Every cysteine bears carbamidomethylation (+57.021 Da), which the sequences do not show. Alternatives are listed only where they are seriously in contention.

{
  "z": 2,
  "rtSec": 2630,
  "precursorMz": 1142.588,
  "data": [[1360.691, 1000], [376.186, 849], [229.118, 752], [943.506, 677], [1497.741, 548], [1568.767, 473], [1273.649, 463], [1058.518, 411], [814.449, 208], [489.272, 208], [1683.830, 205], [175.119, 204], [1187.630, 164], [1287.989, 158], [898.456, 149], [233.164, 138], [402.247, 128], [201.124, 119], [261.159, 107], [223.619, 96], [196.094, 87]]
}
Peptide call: VEFLLNAHSSKDEVQNAVQR, near certain, 99%
Formula: C98H158N30O33
Share of listed intensity explained: 90%
Backbone bonds with an ion: 12 of 19
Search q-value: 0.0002
Protein match: Collagen alpha-3(VI) chain (COL6A3, P12111)
Assigned peaks: y1 (175.119), a2 (201.124), b2 (229.118), FL-CO internal (233.164), FL internal (261.159), b3 (376.186), y3 (402.247), b4 (489.272), y7 (814.449), y16++ (898.456), y8 (943.506), y9 (1058.518), y11 (1273.649), y12 (1360.691), y13 (1497.741), y14 (1568.767)

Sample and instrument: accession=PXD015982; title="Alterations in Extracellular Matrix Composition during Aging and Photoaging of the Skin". Sample source (organism): Homo sapiens. Recorded for this sample: material: skin, hip; extract: cellular fraction (NaCl/CHAPS). Proteins were proteolysed with trypsin. Instrument for these spectra: LTQ Orbitrap Velos.